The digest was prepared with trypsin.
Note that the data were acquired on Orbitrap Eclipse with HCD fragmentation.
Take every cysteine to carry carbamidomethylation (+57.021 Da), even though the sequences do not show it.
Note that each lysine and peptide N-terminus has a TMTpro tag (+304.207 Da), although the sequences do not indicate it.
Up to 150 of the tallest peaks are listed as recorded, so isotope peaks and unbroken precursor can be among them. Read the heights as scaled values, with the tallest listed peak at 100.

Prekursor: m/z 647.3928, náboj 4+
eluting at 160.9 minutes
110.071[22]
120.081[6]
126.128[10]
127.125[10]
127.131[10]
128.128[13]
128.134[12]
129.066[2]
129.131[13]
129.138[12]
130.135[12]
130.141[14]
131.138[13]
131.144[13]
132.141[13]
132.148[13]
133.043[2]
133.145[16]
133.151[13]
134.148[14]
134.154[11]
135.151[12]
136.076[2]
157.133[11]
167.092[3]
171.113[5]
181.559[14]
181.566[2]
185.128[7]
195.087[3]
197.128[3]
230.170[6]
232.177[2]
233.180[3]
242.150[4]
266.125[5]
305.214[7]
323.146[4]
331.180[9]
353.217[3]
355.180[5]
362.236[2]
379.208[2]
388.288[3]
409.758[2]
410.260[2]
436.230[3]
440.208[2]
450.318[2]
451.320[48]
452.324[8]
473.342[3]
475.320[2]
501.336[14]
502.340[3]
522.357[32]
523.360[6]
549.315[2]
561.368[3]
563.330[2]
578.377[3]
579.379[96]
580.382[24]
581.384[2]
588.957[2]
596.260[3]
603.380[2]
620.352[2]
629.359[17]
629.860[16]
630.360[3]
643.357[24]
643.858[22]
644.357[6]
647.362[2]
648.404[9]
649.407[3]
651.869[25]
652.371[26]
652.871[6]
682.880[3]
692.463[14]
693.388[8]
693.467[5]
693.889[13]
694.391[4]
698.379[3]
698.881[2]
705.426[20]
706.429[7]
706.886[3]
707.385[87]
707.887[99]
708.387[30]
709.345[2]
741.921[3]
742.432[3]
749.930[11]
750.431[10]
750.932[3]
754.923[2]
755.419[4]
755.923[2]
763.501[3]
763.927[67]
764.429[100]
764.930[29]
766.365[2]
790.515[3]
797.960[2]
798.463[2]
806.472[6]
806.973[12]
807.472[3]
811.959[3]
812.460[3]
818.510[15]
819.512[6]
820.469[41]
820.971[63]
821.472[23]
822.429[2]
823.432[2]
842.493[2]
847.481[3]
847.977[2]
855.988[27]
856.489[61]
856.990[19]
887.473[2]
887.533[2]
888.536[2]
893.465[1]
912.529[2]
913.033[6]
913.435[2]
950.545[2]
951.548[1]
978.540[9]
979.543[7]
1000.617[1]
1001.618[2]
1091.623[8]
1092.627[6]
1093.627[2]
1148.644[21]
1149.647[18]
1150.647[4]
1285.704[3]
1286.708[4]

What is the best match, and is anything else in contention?
PVFGICLGHQLLALAIGAK
Chance of being right: 0.99

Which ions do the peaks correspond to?
imm(H) at 110.071, imm(F) at 120.081, reporter ion at 126.128, reporter ion at 127.125, reporter ion at 127.131, reporter ion at 128.128, reporter ion at 128.134, internal GA at 129.066, reporter ion at 129.131, reporter ion at 129.138, reporter ion at 130.135, reporter ion at 130.141, reporter ion at 131.138, reporter ion at 131.144, reporter ion at 132.141, reporter ion at 132.148, imm(C(cam)) at 133.043, reporter ion at 133.145, reporter ion at 133.151, reporter ion at 134.148, reporter ion at 134.154, reporter ion at 135.151, internal LA-CO at 157.133, internal GH-CO at 167.092, internal GI at 171.113, internal LA at 185.128, internal GH at 195.087, internal QL at 242.150, internal HQ at 266.125, tag ion at 305.214, internal GHQ at 323.146, internal HQL at 379.208, internal LGHQ at 436.230, y1 at 451.320, y1 isotope at 452.324, a2 at 473.342, b2 at 501.336, b2 isotope at 502.340, y2 at 522.357, y2 isotope at 523.360, y3-H2O at 561.368, y3 at 579.379, y3 isotope at 580.382, y3 2nd isotope at 581.384, b9 2+ at 643.357, b9 2+ isotope at 643.858, b9 2+ 2nd isotope at 644.357, y4 at 692.463, y4 isotope at 693.467, b10-H2O 2+ at 698.379, b10-H2O 2+ isotope at 698.881, b4 at 705.426, b4 isotope at 706.429, b10 2+ at 707.385, b10 2+ isotope at 707.887, b10 2+ 2nd isotope at 708.387, b11-H2O 2+ at 754.923, b11-NH3 2+ at 755.419, b11-NH3 2+ isotope at 755.923, y5 at 763.501, b11 2+ at 763.927, b11 2+ isotope at 764.429, b11 2+ 2nd isotope at 764.930, a5 at 790.515, b12-NH3 2+ at 811.959, b12-NH3 2+ isotope at 812.460, b5 at 818.510, b5 isotope at 819.512, b12 2+ at 820.469, b12 2+ isotope at 820.971, b12 2+ 2nd isotope at 821.472, b13-NH3 2+ at 847.481, b13-NH3 2+ isotope at 847.977, b13 2+ at 855.988, b14 2+ at 912.529, a6 at 950.545, a6 isotope at 951.548, b6 at 978.540, b6 isotope at 979.543, b7 at 1091.623, b7 isotope at 1092.627, b7 2nd isotope at 1093.627, b8 at 1148.644, b8 isotope at 1149.647, b8 2nd isotope at 1150.647, b9 at 1285.704, b9 isotope at 1286.708

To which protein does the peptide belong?
Multifunctional protein CAD (CAD, P27708), residues 247 to 265.